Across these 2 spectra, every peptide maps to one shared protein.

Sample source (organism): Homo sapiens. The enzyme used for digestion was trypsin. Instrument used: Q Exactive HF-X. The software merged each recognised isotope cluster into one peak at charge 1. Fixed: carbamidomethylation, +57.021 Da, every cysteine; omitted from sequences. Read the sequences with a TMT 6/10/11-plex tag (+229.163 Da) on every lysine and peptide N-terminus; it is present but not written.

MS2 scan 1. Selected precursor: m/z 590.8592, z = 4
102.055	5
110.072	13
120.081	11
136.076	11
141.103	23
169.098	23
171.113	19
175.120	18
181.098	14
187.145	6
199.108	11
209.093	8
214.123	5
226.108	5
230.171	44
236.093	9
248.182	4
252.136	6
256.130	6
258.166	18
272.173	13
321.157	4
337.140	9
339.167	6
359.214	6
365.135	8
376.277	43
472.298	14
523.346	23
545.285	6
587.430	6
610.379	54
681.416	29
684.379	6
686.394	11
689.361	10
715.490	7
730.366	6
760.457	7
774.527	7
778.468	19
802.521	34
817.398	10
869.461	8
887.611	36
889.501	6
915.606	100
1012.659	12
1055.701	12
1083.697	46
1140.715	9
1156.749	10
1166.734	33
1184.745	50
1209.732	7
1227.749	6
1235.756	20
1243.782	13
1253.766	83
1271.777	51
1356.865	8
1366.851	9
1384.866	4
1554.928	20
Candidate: KQSLPATSIPTPASFK
Estimated confidence: near certain
Ion assignments: 376.277 y_1, 523.346 y_2, 610.379 y_3, 681.416 y_4, 778.468 y_5, 587.430 b_1, 715.490 b_2, 802.521 b_3, 915.606 b_4, 1012.659 b_5, 1083.697 b_6, 1184.745 b_7, 1271.777 b_8, 1384.866 b_9, 760.457 y_5-H2O, 1166.734 b_7-H2O, 1253.766 b_8-H2O, 1366.851 b_9-H2O, 774.527 a_3, 887.611 a_4, 1055.701 a_6, 1156.749 a_7, 1243.782 a_8, 1356.865 a_9, 141.103 int(PA-CO), 169.098 int(PA), 171.113 int(PT-CO), 181.098 int(PT-H2O), 199.108 int(PT), 256.130 int(PAS), 120.081 immonium F, 230.171 whole tag

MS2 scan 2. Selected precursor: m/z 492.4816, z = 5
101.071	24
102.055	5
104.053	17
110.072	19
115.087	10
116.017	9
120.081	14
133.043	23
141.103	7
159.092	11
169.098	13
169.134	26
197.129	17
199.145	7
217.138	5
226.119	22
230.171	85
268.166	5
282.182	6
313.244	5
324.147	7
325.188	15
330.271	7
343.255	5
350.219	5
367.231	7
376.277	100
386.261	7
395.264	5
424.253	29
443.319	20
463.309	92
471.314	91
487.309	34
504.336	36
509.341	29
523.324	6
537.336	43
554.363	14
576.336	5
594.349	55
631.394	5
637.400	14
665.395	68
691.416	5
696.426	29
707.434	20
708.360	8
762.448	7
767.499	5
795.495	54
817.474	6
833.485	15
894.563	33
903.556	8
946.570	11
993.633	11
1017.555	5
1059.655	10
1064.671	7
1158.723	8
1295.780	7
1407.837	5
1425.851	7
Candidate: HGLQPALLVHWAECLQK
Estimated confidence: near certain
Ion assignments: 376.277 y_1, 504.336 y_2, 367.231 b_1, 424.253 b_2, 537.336 b_3, 665.395 b_4, 762.448 b_5, 833.485 b_6, 946.570 b_7, 1059.655 b_8, 1158.723 b_9, 1295.780 b_10, 487.309 y_2-NH3, 509.341 a_3, 637.400 a_4, 282.182 int(PAL), 350.219 int(LVH), 395.264 int(PALL), 631.394 int(PALLVH), 101.071 immonium Q, 102.055 immonium E, 110.072 immonium H, 133.043 immonium C(cam), 159.092 immonium W, 230.171 whole tag

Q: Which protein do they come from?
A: E3 SUMO-protein ligase RanBP2 (RANBP2, P49792).